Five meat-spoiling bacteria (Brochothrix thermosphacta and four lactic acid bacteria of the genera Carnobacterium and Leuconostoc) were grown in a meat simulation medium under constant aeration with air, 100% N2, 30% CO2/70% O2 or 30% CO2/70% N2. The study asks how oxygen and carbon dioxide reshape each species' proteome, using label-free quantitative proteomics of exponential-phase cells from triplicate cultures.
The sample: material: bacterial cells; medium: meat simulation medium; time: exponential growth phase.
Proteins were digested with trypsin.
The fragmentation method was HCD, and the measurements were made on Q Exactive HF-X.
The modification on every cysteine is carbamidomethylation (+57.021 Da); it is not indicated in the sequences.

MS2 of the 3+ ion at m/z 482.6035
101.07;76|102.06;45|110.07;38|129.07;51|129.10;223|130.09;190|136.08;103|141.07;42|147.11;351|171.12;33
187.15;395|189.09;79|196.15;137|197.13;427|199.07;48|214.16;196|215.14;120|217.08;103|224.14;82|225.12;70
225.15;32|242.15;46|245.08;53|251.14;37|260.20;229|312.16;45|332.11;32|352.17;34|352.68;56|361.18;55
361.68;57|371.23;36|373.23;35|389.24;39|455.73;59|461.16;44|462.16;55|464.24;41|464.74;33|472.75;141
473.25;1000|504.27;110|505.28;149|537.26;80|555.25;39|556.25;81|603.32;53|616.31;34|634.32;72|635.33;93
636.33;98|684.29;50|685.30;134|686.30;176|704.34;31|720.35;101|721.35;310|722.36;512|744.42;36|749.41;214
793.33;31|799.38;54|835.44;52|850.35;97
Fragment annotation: 147.11 y1 | 225.12 y5(2+) | 603.32 y7 | 744.42 b7 | 130.09 y1-NH3
Likeliest peptide: KGQM[Oxidation]VALVGPTGSGK, 90%
Modified residues: oxidation on M4 | Formula: C61H108N18O20S | Measured neutral mass: 1444.789 Da | Stretches of unproven order: K1-L7, G9-P10, T11-G14